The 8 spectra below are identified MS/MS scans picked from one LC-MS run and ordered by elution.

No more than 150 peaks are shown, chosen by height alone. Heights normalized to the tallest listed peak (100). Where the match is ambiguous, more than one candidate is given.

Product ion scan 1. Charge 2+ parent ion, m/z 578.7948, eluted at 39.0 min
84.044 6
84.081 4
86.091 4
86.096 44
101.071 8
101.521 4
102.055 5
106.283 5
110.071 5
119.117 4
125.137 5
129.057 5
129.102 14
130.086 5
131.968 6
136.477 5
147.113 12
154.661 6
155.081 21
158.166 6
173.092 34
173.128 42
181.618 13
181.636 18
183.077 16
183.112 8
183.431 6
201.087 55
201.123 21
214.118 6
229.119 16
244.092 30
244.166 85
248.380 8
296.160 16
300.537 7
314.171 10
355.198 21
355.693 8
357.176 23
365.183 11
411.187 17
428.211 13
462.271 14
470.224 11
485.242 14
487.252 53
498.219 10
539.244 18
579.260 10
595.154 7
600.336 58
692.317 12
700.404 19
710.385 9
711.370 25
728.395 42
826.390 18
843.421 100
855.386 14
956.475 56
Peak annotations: Imm-E-H2O = 84.044; Imm-K-NH3 = 84.081; Imm-L/I = 86.096; Imm-Q = 101.071; a1 = 102.055; y1-H2O = 129.102; y1-NH3 = 130.086; y1 = 147.113; a2 = 173.092; b2-H2O = 183.077; b2 = 201.087; int. LD-CO = 201.123; int. LD = 229.119; int. DQ = 244.092; y2 = 244.166; b3-H2O = 296.160; b3 = 314.171; y3-H2O = 355.198; y6-H2O^2 = 355.693; int. LDQ = 357.176; b4-H2O = 411.187; int. ALDQ = 428.211; y4-NH3 = 470.224; y4 = 487.252; b5-H2O = 539.244; y5 = 600.336; y6-H2O = 710.385; y6-NH3 = 711.370; y6 = 728.395; y7-NH3 = 826.390; y7 = 843.421
Peptide call: EALDQINEPK
Conf.: 99%
Competing matches: none
Modified residues: none
Formula: C49H81N13O19
Monoisotopic mass: 1155.5772 Da
Backbone bonds with an ion: 7 of 9
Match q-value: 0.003

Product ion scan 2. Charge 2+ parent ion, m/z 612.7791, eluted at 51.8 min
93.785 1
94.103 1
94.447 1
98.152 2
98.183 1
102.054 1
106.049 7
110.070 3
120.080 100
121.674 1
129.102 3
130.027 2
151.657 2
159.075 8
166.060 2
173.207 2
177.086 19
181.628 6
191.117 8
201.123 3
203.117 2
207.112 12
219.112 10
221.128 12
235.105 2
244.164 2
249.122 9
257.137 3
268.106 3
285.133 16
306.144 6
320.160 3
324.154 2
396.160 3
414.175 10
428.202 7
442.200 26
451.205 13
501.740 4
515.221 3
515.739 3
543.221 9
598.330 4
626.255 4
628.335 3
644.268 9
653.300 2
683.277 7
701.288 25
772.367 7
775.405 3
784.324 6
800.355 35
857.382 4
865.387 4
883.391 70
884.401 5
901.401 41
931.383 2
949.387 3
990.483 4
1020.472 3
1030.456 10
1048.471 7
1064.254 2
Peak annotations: Imm-E = 102.054; y1 = 106.049; Imm-H = 110.070; Imm-F = 120.080; y2-H2O = 159.075; y2 = 177.086; int. FA-CO = 191.117; int. VT = 201.123; int. FA = 219.112; int. TF-CO = 221.128; int. TF = 249.122; a2 = 257.137; b2 = 285.133; y3-H2O = 306.144; int. TFA = 320.160; y3 = 324.154; b3 = 414.175; b8-H2O^2 = 442.200; b8^2 = 451.205; a4 = 515.221; b9-H2O^2 = 515.739; b4 = 543.221; b5-H2O = 626.255; b5 = 644.268; b6-H2O = 683.277; b6 = 701.288; b7 = 800.355; b8-H2O = 883.391; b8-H2O M+1 = 884.401; b8 = 901.401; a9 = 1020.472; b9-H2O = 1030.456; b9 = 1048.471
Peptide call: FHEETGVTFAS
Conf.: 99%
Competing matches: none
Modified residues: none
Formula: C55H77N13O19
Monoisotopic mass: 1223.5459 Da
Backbone bonds with an ion: 9 of 10
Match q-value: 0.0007

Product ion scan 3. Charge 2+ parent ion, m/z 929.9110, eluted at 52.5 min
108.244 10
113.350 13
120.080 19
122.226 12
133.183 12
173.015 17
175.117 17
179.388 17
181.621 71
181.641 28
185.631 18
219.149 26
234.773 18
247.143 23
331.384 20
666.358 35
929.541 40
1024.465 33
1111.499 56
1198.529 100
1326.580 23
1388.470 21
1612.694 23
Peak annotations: Imm-F = 120.080; y1 = 175.117; a2 = 219.149; b2 = 247.143; y5 = 666.358; y8 = 1024.465; y9 = 1111.499; y10 = 1198.529; y11 = 1326.580; y14 = 1612.694
Peptide call: VFGDNQSSNEDSYIQR
Conf.: 90%
Competing matches: none
Modified residues: none
Formula: C77H115N23O31
Monoisotopic mass: 1857.8129 Da
Backbone bonds with an ion: 7 of 15
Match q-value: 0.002

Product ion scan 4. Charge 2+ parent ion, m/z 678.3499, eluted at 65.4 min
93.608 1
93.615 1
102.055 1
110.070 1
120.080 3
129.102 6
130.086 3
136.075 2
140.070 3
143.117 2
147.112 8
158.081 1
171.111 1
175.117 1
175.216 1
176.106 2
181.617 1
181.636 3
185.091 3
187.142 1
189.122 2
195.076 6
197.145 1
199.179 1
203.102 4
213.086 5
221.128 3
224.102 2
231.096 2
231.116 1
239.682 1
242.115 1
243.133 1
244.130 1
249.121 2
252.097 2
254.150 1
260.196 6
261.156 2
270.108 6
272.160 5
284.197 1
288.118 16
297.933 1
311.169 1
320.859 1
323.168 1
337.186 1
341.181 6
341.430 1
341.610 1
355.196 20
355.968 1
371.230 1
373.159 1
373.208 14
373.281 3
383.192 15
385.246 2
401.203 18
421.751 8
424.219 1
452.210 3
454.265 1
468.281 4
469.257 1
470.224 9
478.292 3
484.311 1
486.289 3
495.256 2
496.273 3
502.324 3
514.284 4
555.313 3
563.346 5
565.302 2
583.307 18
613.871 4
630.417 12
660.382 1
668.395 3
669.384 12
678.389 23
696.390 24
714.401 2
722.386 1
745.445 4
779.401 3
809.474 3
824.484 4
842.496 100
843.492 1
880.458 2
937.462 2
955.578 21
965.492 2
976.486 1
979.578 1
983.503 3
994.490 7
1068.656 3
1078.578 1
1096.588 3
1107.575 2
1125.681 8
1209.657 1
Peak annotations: Imm-F = 120.080; y1-H2O = 129.102; y1-NH3 = 130.086; Imm-Y = 136.075; y1 = 147.112; a2 = 221.128; b2-H2O = 231.116; y2-NH3 = 244.130; b2 = 249.121; y2 = 261.156; y3 = 424.219; y4 = 495.256; y7 = 722.386; y8 = 779.401; y9 = 880.458; y10 = 937.462; y11-H2O = 976.486; y11 = 994.490; y12 = 1107.575
Peptide call: FTLGGTGGGIAYNK
Conf.: 90%
Competing matches: none
Modified residues: none
Formula: C61H94N16O19
Monoisotopic mass: 1354.6881 Da
Backbone bonds with an ion: 10 of 13
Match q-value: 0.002

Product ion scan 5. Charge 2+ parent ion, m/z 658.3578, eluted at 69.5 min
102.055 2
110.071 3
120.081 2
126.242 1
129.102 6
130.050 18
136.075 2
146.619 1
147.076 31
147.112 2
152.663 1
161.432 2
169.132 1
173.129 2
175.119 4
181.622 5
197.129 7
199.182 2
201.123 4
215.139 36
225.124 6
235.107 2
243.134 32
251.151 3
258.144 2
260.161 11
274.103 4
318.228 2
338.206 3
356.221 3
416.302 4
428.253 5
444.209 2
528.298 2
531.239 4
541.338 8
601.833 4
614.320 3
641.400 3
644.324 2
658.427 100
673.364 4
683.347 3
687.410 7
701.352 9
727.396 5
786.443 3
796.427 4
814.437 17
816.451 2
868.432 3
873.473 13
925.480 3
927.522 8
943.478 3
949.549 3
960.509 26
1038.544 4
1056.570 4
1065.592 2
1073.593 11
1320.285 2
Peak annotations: a1 = 102.055; y1-NH3 = 130.050; y1 = 147.076; int. LS-CO = 173.129; int. LS = 201.123; a2 = 215.139; b2-H2O = 225.124; b2 = 243.134; int. EK = 258.144; y2 = 260.161; int. SGE = 274.103; b3-H2O = 338.206; b3 = 356.221; int. KEGL = 428.253; int. GEKE = 444.209; y10-H2O^2 = 528.298; y6 = 687.410; y7 = 816.451; b8-H2O = 868.432; y8 = 873.473; b9-H2O = 925.480; b9 = 943.478; y9 = 960.509; b10-H2O = 1038.544; b10 = 1056.570; y10 = 1073.593
Peptide call: ELLSGEKEGLLQ
Conf.: 90%
Competing matches: EILSGEKEGLLQ (10%)
The I/L forms fit the peaks equally well.
Modified residues: none
Formula: C57H98N14O21
Monoisotopic mass: 1314.7031 Da
Backbone bonds with an ion: 8 of 11
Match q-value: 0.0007

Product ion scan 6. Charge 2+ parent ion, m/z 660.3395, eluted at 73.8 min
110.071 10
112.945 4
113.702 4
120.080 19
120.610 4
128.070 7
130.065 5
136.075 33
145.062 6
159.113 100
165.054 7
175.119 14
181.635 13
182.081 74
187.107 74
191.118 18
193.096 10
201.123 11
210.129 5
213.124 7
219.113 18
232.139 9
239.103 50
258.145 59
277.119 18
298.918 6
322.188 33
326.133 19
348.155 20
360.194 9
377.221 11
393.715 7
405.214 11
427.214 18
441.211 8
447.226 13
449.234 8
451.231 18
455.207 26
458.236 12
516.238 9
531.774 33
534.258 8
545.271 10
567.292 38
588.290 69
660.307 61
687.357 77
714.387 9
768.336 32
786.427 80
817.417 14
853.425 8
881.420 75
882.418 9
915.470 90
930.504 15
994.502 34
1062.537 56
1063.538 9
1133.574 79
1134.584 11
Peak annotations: Imm-H = 110.071; Imm-F = 120.080; a2 = 159.113; y1 = 175.119; b2 = 187.107; int. AF-CO = 191.118; int. AF = 219.113; b3 = 258.145; int. FE = 277.119; y2 = 322.188; int. AFE = 348.155; a4 = 377.221; y6^2 = 393.715; b4 = 405.214; int. VAFE = 447.226; y7-H2O^2 = 449.234; y3 = 451.231; y7^2 = 458.236; y8^2 = 531.774; b5 = 534.258; y9^2 = 567.292; y4 = 588.290; y5 = 687.357; b7-H2O = 714.387; y6 = 786.427; y7 = 915.470; y8 = 1062.537; y8 M+1 = 1063.538; y9 = 1133.574; y9 M+1 = 1134.584
Peptide call: SVAFEVVHEFR
Conf.: 99%
Competing matches: none
Modified residues: none
Formula: C61H90N16O17
Monoisotopic mass: 1318.6670 Da
Backbone bonds with an ion: 9 of 10
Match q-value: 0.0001

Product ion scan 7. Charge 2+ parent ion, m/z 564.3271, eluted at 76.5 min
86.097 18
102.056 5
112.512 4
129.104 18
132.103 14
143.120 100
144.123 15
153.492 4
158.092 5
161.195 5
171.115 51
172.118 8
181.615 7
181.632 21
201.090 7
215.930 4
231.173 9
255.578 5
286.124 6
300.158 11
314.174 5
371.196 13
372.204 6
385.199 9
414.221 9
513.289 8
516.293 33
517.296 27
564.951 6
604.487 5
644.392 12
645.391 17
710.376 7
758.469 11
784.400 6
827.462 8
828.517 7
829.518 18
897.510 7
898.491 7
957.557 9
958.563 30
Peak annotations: Imm-L/I = 86.097; Imm-E = 102.056; y1 = 132.103; a2 = 143.120; a2 M+1 = 144.123; b2 = 171.115; b2 M+1 = 172.118; int. EA = 201.090; y2 = 231.173; int. PGM = 286.124; b3 = 300.158; int. EAI = 314.174; b4 = 371.196; int. PGMV = 385.199; int. KPGM = 414.221; y5 = 516.293; y6 = 644.392; y8 = 828.517; b9 = 897.510; y9 = 957.557
Peptide call: AVEAIKPGMVL
Conf.: 99%
Competing matches: none
Modified residues: none
Formula: C51H90N12O14S
Monoisotopic mass: 1126.6420 Da
Backbone bonds with an ion: 7 of 10
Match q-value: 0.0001

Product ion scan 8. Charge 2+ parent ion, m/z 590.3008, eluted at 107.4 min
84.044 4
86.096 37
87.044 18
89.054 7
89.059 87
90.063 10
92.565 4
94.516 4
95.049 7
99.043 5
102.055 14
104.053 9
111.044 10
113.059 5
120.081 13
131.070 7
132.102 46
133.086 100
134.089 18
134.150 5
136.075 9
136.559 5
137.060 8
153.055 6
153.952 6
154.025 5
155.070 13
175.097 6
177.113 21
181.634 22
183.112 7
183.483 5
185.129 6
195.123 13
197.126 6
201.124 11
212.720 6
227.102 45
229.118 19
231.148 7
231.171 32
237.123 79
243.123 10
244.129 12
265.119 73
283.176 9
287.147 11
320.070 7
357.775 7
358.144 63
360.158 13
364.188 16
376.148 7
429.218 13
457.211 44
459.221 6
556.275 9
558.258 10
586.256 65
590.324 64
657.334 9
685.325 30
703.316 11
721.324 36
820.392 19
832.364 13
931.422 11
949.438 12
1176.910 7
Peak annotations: Imm-E-H2O = 84.044; Imm-L/I = 86.096; Imm-E = 102.055; Imm-M = 104.053; y1 = 132.102; Imm-Y = 136.075; y2 = 231.171; a2 = 237.123; b2 = 265.119; int. PEM = 358.144; int. EMV = 360.158; b3 = 364.188; int. VPEM = 457.211; int. PEMVE = 586.256; int. PEMVEV = 685.325; b6-H2O = 703.316; b6 = 721.324; b7 = 820.392; b8-H2O = 931.422; b8 = 949.438
Peptide call: TYVPEMVEVL
Conf.: 99%
Competing matches: none
Modified residues: none
Formula: C54H86N10O17S
Monoisotopic mass: 1178.5893 Da
Backbone bonds with an ion: 6 of 9
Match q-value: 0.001

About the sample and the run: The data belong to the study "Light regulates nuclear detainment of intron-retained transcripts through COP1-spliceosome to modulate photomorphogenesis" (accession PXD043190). Sample source (organism): Arabidopsis thaliana. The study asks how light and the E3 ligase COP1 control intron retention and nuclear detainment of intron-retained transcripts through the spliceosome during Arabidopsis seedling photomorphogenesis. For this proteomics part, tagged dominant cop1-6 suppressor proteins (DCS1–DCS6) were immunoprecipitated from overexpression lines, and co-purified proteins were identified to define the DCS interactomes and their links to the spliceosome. Recorded for this sample: genotype: DCS1 overexpression (YFP tag); treatment: immunoprecipitation bait DCS1 (YFP tag). Protein cleavage by trypsin. Spectra were recorded on Orbitrap Fusion using HCD fragmentation.